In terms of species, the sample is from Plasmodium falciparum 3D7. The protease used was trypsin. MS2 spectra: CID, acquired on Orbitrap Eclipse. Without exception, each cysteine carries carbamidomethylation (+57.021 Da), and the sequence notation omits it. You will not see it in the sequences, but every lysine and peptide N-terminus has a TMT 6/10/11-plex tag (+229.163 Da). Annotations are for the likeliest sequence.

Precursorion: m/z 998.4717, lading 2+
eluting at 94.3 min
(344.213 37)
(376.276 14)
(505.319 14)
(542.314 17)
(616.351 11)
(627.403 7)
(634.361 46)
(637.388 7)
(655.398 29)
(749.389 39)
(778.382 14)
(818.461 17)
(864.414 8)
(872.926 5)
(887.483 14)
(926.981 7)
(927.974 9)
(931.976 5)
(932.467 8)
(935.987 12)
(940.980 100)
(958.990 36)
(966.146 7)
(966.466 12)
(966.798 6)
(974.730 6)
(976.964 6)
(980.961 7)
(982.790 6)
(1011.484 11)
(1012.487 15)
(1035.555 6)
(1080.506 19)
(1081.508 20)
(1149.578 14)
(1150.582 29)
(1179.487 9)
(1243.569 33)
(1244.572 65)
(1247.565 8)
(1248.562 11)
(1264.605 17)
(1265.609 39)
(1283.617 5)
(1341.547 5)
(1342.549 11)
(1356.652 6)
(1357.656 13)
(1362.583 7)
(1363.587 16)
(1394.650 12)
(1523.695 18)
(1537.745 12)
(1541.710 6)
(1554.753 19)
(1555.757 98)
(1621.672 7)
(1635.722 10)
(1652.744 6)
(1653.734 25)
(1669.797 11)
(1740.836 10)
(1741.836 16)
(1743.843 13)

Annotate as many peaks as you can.
344.213 (b1); 376.276 (y1); 505.319 (y2); 542.314 (b3); 616.351 (y3-H2O); 627.403 (a4); 634.361 (y3); 637.388 (b4-H2O); 655.398 (b4); 749.389 (y4); 818.461 (b5); 864.414 (y5); 887.483 (b6-H3PO4); 1011.484 (y6); 1080.506 (y7-H3PO4); 1081.508 (y7-H3PO4 isotope); 1149.578 (b8-H3PO4); 1243.569 (y8-H3PO4); 1247.565 (b8); 1248.562 (b8 isotope); 1264.605 (b9-H3PO4); 1341.547 (y8); 1356.652 (y9-H3PO4); 1362.583 (b9); 1554.753 (y11-H3PO4); 1652.744 (y11)

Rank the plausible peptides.
NPTIYS[Phospho]FDDEEK
Estimated confidence: 0.99

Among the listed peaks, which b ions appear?
b1, b3, b4, b5, b8 and b9.

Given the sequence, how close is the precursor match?
We calculate m/z 998.4713, so the error is +0.4 ppm.